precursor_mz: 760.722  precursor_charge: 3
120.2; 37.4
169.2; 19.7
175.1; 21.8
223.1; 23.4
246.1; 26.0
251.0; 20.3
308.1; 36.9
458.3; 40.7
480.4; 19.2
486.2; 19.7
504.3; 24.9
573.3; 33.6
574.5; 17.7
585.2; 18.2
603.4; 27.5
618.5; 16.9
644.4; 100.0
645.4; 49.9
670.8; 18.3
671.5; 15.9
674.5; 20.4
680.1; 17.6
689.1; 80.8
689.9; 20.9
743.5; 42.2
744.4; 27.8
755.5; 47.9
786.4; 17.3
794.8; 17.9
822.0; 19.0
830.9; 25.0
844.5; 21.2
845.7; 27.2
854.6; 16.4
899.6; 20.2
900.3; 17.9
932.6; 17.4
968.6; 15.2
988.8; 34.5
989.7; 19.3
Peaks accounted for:
- 175.1: y1
- 246.1: y2
- 458.3: y4
- 573.3: y5
- 644.4: y6
- 743.5: y7
- 844.5: y8
- 689.1: y14++
- 794.8: y16++
- 251.0: b2
- 308.1: b3
- 854.6: b18++
- 504.3: b5-H2O
- 845.7: b18-H2O++
- 223.1: a2
- 120.2: immonium F
- 645.4: y6 13C
Candidates:
#1 SYGLTVAPDPGSFGSTVADVLAR, probability 0.99
Monoisotopic mass: 2279.1434 Da | Matched intensity: 56% | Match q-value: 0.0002 | Protein: Succinate--CoA ligase [ADP-forming] subunit alpha (mtkB, A0A1S1P988) | Protein's organism: Methylorubrum extorquens

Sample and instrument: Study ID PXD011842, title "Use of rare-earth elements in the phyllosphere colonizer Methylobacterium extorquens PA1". Organism of origin: Methylorubrum extorquens PA1. Conditions of this sample: strain: PA1; material: bacterial cells. Digestion was done with trypsin. Instrument: Orbitrap Fusion, HCD. Fragments were measured at unit resolution, so match them within 0.5 m/z.